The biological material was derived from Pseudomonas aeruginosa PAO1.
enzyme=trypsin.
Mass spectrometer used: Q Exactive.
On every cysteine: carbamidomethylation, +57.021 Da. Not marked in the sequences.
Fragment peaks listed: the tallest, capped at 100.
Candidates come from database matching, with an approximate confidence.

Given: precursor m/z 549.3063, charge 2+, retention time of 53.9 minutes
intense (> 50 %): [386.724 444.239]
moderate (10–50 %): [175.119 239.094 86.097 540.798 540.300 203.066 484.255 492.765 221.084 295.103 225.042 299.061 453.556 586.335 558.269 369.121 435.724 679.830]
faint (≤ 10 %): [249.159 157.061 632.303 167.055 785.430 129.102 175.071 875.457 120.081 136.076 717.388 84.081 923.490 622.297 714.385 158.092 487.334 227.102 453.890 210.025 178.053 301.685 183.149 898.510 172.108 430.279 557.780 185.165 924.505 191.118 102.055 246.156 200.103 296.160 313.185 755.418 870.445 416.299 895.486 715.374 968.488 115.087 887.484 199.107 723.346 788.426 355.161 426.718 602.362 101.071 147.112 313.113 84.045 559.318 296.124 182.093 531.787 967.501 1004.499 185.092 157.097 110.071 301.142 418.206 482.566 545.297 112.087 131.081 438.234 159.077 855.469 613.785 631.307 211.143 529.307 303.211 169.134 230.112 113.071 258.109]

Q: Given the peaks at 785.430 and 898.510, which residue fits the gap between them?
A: The spacing of 113.080 matches leucine or isoleucine (L/I), whose residue mass is 113.084.

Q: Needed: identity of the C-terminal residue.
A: R, arginine.

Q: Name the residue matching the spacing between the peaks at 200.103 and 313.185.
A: The peaks are 113.082 apart, matching leucine or isoleucine (L/I) with residue mass 113.084.

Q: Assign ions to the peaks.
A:
  175.12 y1+ +R
  529.31 y5+
  586.34 y6+ +G
  714.39 y7+ +Q
  785.43 y8+ +A
  898.51 y9+ +L
  200.10 b2+ +QA
  313.19 b3+ +L
  923.49 b10+
  158.09 y1-NH3+
  182.09 b2-H2O+
  296.16 b3-NH3+
  101.07 a1+
  172.11 a2+
  540.30 precursor-H2O++
  540.80 precursor-NH3++
  84.05 imm. Q-NH3
  86.10 imm. L/I
  112.09 imm. R-NH3

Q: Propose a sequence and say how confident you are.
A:
  QALAQGGSLPR, 98%
Probable second peptide in the scan: SDSPEQESADDALKR (3+), giving b2+ 203.07, y2+ 303.21, y3+ 416.30, y4+ 487.33, y5+ 602.36, y6+ 717.39, y7+ 788.43, y8+ 875.46, y9+ 1004.50